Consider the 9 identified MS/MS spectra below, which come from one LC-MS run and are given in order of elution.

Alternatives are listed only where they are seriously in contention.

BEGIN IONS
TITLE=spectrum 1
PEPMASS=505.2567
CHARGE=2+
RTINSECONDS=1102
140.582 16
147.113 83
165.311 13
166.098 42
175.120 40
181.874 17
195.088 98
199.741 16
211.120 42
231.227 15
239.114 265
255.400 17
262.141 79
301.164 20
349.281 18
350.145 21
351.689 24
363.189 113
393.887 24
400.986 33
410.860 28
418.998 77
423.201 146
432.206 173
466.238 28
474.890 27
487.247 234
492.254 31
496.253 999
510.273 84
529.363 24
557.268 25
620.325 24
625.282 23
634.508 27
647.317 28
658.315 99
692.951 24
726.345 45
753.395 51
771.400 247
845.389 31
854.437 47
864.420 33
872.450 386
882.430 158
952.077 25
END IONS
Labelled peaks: 147.11 [y1], 195.09 [int GH], 211.12 [a2], 239.11 [b2], 262.14 [y2], 363.19 [y3], 423.20 [b8-H2O 2+], 432.21 [b8 2+], 492.25 [b5-H2O], 496.25 [p-H2O 2+], 510.27 [b5], 557.27 [y5], 658.32 [y6], 753.40 [y7-H2O], 771.40 [y7], 845.39 [b8-H2O], 854.44 [y8-H2O], 872.45 [y8]
Candidates:
  HTLTGHTDK | 99%

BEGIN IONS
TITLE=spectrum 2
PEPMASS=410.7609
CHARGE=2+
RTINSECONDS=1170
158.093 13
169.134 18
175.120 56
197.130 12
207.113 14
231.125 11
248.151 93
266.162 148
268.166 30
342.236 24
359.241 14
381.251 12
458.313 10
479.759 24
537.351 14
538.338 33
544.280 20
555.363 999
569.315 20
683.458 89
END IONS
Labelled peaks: 158.09 [y1-NH3], 169.13 [int PV-CO], 175.12 [y1], 197.13 [int PV], 248.15 [b2-H2O], 266.16 [b2], 268.17 [int PVA], 342.24 [y6 2+], 359.24 [y3], 381.25 [int PVAI], 458.31 [y4], 538.34 [y5-NH3], 555.36 [y5], 683.46 [y6]
Candidates:
  HKPVAIR | 99%

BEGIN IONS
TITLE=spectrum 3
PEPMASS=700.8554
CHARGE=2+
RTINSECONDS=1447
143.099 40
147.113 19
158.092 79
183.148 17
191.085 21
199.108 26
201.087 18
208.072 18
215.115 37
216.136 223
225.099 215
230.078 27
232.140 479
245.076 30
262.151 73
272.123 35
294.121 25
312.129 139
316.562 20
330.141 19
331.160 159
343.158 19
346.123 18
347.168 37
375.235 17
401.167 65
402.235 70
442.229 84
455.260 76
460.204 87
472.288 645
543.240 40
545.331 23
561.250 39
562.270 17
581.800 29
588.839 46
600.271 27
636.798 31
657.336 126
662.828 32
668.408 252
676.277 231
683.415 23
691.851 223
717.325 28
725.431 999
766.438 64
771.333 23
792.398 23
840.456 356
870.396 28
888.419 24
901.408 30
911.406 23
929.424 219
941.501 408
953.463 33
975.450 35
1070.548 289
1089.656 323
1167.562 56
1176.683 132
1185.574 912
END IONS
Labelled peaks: 158.09 [y1-NH3], 199.11 [b2-NH3], 216.14 [b2], 245.08 [int DE], 262.15 [y2], 331.16 [b3], 346.12 [int DET], 375.24 [y3], 455.26 [y4-NH3], 460.20 [b4], 472.29 [y4], 543.24 [b5-H2O], 561.25 [b5], 657.34 [y12 2+], 668.41 [y6], 676.28 [b6], 691.85 [p-H2O 2+], 725.43 [y7], 840.46 [y8], 911.41 [b9-H2O], 929.42 [b9], 941.50 [y9], 1070.55 [y10], 1167.56 [y11-H2O], 1185.57 [y11]
Candidates:
  SKDETDGPVPLSR | 99%

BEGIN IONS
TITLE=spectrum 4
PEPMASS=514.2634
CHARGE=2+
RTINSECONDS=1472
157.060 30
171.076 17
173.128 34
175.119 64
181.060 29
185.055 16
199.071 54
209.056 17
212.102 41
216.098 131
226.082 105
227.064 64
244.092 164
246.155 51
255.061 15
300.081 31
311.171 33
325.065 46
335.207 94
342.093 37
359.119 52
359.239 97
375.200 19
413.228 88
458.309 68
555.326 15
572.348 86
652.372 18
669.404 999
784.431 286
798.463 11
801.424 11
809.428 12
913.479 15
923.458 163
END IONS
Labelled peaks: 175.12 [y1], 212.10 [int PN], 216.10 [a2], 226.08 [b2-H2O], 227.06 [b2-NH3], 244.09 [b2], 246.16 [y2], 311.17 [int PNV], 335.21 [y6 2+], 342.09 [b3-NH3], 359.12 [b3], 359.24 [y3], 458.31 [y4], 555.33 [y5-NH3], 572.35 [y5], 652.37 [y6-NH3], 669.40 [y6], 784.43 [y7], 913.48 [y8]
Candidates:
  NEDPNVLAR | 99%

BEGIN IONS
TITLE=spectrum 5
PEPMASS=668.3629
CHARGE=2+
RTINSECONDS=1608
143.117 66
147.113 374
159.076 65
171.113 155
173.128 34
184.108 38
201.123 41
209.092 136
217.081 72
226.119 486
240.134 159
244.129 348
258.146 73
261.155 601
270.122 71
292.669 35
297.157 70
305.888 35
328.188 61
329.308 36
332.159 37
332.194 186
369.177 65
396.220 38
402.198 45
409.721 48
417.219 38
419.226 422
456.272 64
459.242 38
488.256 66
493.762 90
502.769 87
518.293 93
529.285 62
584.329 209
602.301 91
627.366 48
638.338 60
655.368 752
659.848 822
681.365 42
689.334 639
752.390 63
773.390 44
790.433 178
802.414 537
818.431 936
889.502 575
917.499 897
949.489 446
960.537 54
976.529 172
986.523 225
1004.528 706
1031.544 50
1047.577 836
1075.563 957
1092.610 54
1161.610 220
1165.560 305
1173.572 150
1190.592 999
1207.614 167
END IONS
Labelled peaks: 147.11 [y1], 159.08 [int SA], 240.13 [int VSA-H2O], 244.13 [y2-NH3], 258.15 [int VSA], 261.16 [y2], 328.19 [b5 2+], 332.19 [y3], 402.20 [y4-NH3], 409.72 [b6 2+], 419.23 [y4], 456.27 [b3], 493.76 [b8-H2O 2+], 502.77 [b8 2+], 518.29 [y5], 529.29 [b9-H2O 2+], 584.33 [b4], 638.34 [b5-NH3], 655.37 [b5], 659.85 [p-NH3 2+], 681.37 [y6], 752.39 [y7], 790.43 [a6], 818.43 [b6], 889.50 [a7], 917.50 [b7], 976.53 [a8], 986.52 [b8-H2O], 1004.53 [b8], 1047.58 [a9], 1075.56 [b9], 1161.61 [y10-H2O]
Candidates:
  RLWQAYVSANK | 99%

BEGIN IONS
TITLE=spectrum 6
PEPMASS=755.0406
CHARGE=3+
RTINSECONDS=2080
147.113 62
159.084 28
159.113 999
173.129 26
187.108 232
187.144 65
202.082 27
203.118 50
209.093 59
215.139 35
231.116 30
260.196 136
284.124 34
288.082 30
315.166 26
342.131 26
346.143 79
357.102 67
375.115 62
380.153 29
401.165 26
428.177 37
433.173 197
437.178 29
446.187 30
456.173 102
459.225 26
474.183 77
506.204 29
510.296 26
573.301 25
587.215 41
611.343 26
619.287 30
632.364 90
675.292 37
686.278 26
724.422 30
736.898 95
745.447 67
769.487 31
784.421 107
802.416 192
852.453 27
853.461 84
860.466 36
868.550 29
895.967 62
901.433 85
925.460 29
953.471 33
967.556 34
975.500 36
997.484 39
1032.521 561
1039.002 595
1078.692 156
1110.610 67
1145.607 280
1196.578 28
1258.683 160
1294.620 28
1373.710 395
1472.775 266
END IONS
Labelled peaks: 147.11 [y1], 159.11 [a2], 187.11 [b2], 231.12 [int VM], 260.20 [y2], 288.08 [int GDD], 346.14 [int MVD], 375.12 [int GDDS], 401.17 [int LGDD], 433.17 [int DSVM], 446.19 [a5], 456.17 [b5-H2O], 459.23 [int MVDL], 474.18 [b5], 573.30 [y10 2+], 632.36 [y5], 736.90 [y13 2+], 745.45 [y6], 802.42 [y14 2+], 860.47 [y7], 975.50 [y8], 1032.52 [y9], 1039.00 [y19 2+], 1145.61 [y10], 1258.68 [y11], 1373.71 [y12], 1472.78 [y13]
Candidates:
  SVGDDSVMVDLLGDDIKEDLK | 99%

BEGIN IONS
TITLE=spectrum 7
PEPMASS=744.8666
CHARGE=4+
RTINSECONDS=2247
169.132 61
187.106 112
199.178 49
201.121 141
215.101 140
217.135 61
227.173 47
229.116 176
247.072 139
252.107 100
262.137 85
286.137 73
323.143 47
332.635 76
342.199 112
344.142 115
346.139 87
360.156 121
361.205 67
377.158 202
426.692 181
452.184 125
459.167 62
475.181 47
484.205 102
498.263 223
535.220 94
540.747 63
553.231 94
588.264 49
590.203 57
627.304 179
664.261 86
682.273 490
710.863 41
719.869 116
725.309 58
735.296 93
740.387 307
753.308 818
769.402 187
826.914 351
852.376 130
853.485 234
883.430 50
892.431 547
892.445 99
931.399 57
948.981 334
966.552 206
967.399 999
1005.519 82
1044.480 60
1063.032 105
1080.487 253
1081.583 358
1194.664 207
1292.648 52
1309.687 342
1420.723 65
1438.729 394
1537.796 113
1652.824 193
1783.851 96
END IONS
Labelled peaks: 187.11 [int VD-CO], 199.18 [int LL-CO], 201.12 [int DL-CO], 215.10 [int VD], 227.17 [int LL], 229.12 [int DL], 247.07 [int MD], 252.11 [b2], 262.14 [y2], 286.14 [int AVD], 323.14 [b3], 332.64 [b6-H2O 2+], 342.20 [int DLL], 344.14 [int DVE], 346.14 [int MDV], 360.16 [int LMD], 361.21 [y3], 377.16 [b7 2+], 426.69 [b8 2+], 452.18 [b4], 459.17 [int DVED], 475.18 [int MDVE], 484.21 [b9 2+], 498.26 [y4], 535.22 [b5-H2O], 540.75 [b10 2+], 553.23 [b5], 627.30 [y5], 664.26 [b6-H2O], 682.27 [b6], 710.86 [y12-H2O 2+], 719.87 [y12 2+], 735.30 [b7-H2O], 740.39 [y6], 753.31 [b7], 769.40 [y13 2+], 826.91 [y14 2+], 852.38 [b8], 883.43 [y15-H2O 2+], 892.43 [y15 2+], 948.98 [y16 2+], 966.55 [y8], 967.40 [b9], 1005.52 [y17 2+], 1063.03 [y18 2+], 1080.49 [b10], 1081.58 [y9], 1194.66 [y10], 1309.69 [y11], 1420.72 [y12-H2O], 1438.73 [y12], 1537.80 [y13], 1652.82 [y14], 1783.85 [y15]
Candidates:
  HNAETEAVDLLMDVEDLDLLLEHVDK | 99%

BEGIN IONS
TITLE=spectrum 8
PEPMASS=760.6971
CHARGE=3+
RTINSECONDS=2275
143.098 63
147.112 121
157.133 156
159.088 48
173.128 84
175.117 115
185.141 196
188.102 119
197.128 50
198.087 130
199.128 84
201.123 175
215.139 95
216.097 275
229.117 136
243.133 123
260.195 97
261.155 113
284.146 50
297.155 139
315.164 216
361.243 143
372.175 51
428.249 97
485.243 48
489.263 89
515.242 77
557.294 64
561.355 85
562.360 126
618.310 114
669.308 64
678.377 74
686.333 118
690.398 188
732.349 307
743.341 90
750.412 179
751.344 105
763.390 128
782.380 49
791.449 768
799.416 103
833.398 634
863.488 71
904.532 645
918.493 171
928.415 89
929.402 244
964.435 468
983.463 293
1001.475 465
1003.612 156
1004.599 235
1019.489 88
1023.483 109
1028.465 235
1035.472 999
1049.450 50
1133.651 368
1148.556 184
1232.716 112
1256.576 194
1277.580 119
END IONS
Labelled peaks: 147.11 [y1], 173.13 [int TV-CO], 188.10 [a2], 198.09 [b2-H2O], 201.12 [int TV], 215.14 [int LE-CO], 216.10 [b2], 229.12 [int DL], 243.13 [int LE], 261.16 [y2], 297.16 [b3-H2O], 315.16 [b3], 372.18 [int LEE], 428.25 [b4], 489.26 [y4], 557.29 [b5], 618.31 [y5], 669.31 [b6-NH3], 686.33 [b6], 732.35 [y6], 799.42 [b7], 833.40 [y7], 964.44 [y8], 983.46 [y17 2+], 1001.48 [b9], 1035.47 [y9], 1148.56 [y10]
Candidates:
  NTVLEELSDMIAMTNEDLNK | 99%

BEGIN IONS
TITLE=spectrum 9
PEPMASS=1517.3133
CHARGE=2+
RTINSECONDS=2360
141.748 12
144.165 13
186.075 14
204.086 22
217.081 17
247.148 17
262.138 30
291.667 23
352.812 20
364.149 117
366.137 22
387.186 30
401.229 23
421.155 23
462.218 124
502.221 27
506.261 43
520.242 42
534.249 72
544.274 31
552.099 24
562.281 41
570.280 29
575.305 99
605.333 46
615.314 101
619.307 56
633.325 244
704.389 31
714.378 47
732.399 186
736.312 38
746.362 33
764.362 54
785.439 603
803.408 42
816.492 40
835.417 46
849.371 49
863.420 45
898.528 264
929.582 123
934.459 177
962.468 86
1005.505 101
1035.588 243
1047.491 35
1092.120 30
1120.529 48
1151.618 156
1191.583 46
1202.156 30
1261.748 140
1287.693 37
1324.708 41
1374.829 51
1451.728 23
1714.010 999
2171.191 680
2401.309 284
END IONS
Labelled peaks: 217.08 [int SE], 262.14 [y2], 364.15 [int SEF], 387.19 [b4], 462.22 [y4], 506.26 [a5], 534.25 [b5], 575.31 [y5], 615.31 [b6-H2O], 633.33 [b6], 714.38 [b7-H2O], 732.40 [b7], 785.44 [y7], 863.42 [b8], 898.53 [y8], 934.46 [b9], 1005.51 [b10], 1035.59 [y9], 1120.53 [b11], 1151.62 [y21 2+], 1191.58 [b12], 1261.75 [y11], 1374.83 [y12], 1714.01 [y15], 2171.19 [y20], 2401.31 [y22]
Candidates:
  GISEFVVMAADAEPLEILLHLPLLAEDK | 99%

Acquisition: The sample was taken from Arabidopsis thaliana. Protease for the digest: trypsin.